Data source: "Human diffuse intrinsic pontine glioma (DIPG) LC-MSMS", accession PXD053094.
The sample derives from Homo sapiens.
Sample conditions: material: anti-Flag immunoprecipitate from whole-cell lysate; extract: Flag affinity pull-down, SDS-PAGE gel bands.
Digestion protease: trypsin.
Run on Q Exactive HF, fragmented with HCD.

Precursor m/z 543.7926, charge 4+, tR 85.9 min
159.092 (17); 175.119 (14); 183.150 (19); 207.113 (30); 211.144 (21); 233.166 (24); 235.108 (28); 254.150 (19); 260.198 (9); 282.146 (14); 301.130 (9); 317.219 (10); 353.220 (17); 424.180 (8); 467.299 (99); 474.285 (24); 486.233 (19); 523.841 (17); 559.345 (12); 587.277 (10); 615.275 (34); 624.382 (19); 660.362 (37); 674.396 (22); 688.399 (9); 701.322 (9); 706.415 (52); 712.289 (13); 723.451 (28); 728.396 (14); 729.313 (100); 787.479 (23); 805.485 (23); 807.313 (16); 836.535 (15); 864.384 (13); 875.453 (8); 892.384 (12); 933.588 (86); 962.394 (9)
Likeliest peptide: AREEENYSFLPLVHNIIK (firm, 99%)
Chemical formula: C99H154N26O29; Intensity explained: 60%; Source protein: Mediator of RNA polymerase II transcription subunit 9 (MED9, Q9NWA0); Taxon: Homo sapiens; Order not fixed by the main ion series: A1-E4, S8-F9, H14-I16, I17-K18
Marked peaks: 260.198 is y2 | 624.382 is y5 | 723.451 is y6 | 836.535 is y7 | 933.588 is y8 | 467.299 is y8^2 | 523.841 is y9^2 | 486.233 is b4 | 615.275 is b5 | 729.313 is b6 | 892.384 is b7 | 235.108 is b4-NH3^2 | 712.289 is b6-NH3 | 962.394 is b8-NH3 | 587.277 is a5 | 701.322 is a6 | 864.384 is a7 | 183.150 is int LP-CO | 211.144 is int LP | 674.396 is int PLVHNI